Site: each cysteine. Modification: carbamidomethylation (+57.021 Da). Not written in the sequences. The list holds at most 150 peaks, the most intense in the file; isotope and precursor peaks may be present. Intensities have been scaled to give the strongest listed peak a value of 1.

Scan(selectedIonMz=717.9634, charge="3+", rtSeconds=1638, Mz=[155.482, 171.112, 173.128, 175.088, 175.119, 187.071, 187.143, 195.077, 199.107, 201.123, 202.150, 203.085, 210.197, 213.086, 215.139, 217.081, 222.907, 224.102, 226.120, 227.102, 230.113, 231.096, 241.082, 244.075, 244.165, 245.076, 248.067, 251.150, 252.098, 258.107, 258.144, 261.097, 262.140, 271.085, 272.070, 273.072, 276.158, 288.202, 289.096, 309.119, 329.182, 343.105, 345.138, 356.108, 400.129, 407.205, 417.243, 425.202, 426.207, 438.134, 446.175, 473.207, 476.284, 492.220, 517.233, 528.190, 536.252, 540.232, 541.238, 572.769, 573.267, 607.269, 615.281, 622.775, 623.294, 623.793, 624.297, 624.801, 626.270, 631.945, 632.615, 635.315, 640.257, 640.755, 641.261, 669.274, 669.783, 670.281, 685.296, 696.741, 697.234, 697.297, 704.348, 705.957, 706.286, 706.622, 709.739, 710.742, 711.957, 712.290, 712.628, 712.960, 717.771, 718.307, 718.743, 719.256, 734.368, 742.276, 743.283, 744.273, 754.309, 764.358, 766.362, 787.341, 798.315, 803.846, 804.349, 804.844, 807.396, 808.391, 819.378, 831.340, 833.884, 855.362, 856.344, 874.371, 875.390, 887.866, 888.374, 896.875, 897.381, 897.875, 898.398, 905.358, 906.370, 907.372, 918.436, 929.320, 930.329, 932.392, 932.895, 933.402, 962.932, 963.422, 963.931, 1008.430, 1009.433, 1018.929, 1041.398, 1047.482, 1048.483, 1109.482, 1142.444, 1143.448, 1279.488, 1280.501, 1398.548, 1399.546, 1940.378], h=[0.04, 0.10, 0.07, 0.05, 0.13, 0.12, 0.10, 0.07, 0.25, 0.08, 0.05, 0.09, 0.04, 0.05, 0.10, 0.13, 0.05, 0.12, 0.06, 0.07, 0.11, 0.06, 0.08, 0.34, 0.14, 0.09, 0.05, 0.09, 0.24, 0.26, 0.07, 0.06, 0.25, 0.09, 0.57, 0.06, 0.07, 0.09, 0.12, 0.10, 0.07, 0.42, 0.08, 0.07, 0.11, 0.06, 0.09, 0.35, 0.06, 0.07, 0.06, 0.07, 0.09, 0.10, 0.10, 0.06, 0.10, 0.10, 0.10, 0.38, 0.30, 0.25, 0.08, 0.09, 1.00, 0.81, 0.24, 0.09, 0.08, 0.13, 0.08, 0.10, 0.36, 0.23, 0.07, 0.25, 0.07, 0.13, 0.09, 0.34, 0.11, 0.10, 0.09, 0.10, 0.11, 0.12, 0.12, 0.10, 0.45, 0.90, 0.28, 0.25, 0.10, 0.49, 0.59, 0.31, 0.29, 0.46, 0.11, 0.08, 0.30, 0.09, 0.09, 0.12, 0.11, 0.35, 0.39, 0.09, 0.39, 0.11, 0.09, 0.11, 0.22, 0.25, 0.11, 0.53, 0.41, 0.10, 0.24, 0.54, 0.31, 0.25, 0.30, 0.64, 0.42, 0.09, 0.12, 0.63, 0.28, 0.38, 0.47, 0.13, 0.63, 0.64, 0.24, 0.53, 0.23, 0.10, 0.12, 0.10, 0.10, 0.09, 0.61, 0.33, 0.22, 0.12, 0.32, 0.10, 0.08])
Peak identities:
262.140	y2
425.202	y3
540.232	y4
669.274	y5
798.315	y6
1041.398	y8
1142.444	y9
640.257	y10²⁺
754.309	y12²⁺
803.846	y13²⁺
896.875	y15²⁺
932.392	y16²⁺
289.096	b2
887.866	y15-H2O²⁺
888.374	y15-NH3²⁺
271.085	b2-H2O
272.070	b2-NH3
343.105	b3-NH3
400.129	b4-NH3
528.190	b5-H2O
742.276	b7-H2O
855.362	b8-H2O
856.344	b8-NH3
261.097	a2
711.957	p-H2O³⁺
712.290	p-NH3³⁺
258.107	internal AGE
345.138	internal TEN
273.072	b2-NH3 iso1
426.207	y3 iso1
640.755	y10²⁺ iso1
641.261	y10²⁺ iso2
670.281	y5 iso1
712.628	p-NH3³⁺ iso1
712.960	p-NH3³⁺ iso2
743.283	b7-H2O iso1
804.349	y13²⁺ iso1
804.844	y13²⁺ iso2
897.381	y15²⁺ iso1
897.875	y15²⁺ iso2
932.895	y16²⁺ iso1
933.402	y16²⁺ iso2
1143.448	y9 iso1
Peptide candidates: {"QCAGEVDLHTENEEDYDK": 0.99}
Modified residues: only the fixed ones | Organism: Homo sapiens | Residues the ladder does not order: Q1-C2, G4-E5, D7-L8, E11-N12, D17-K18

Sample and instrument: The sample was obtained from Homo sapiens. Recorded for this sample: strain: K562; treatment: none (nuclear proteome); extract: nuclear extract, FASP digest; method: label-free, SAX fractionation; fraction: SAX pH 3. Fragmentation | HCD.